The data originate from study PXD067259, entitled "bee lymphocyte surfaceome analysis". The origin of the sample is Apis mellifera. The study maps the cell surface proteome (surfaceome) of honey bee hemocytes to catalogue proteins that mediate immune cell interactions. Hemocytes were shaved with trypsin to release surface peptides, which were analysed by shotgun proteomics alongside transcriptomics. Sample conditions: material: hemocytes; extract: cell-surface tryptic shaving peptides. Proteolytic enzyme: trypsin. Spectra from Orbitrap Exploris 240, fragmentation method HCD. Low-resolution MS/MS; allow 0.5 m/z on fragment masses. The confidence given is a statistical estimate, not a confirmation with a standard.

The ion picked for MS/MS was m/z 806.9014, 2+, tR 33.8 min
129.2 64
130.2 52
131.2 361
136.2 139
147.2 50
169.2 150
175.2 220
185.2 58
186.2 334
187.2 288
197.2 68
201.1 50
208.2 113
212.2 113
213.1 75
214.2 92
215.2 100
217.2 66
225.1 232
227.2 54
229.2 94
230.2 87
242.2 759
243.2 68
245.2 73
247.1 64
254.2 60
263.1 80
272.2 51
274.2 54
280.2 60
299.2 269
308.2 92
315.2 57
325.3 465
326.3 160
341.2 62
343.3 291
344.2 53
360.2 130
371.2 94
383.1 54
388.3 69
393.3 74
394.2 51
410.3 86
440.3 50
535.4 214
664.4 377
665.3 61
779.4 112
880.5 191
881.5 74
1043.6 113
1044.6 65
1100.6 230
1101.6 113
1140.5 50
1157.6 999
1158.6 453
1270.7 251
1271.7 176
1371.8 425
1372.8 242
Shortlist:
  LQTIGGYTDEFNVR [almost certain]
Calculated mass: 1611.7893 Da
Precursor mass error: -0.6 ppm
Explained intensity: 64%
Bonds covered: 12 of 13
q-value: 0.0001
Protein match: Synaptic functional regulator FMR1 isoform X2 (410580, A0A7M7R7A5)
Taxon: Apis mellifera
Order taken from the database: L1-Q2
Assigned peaks:
1157.6 → y10
242.2 → b2
325.3 → b3-H2O
1158.6 → y10 13C
1371.8 → y12
664.4 → y5
343.3 → b3
1270.7 → y11
1372.8 → y12 13C
225.1 → b2-NH3
1100.6 → y9
175.2 → y1
535.4 → y4
880.5 → y7
1271.7 → y11 13C
136.2 → Y immonium
1101.6 → y9 13C
1043.6 → y8
779.4 → y6
371.2 → y3-NH3
214.2 → a2
881.5 → y7 13C
388.3 → y3
1044.6 → y8 13C
665.3 → y5 13C
315.2 → a3
274.2 → y2
1140.5 → y10-NH3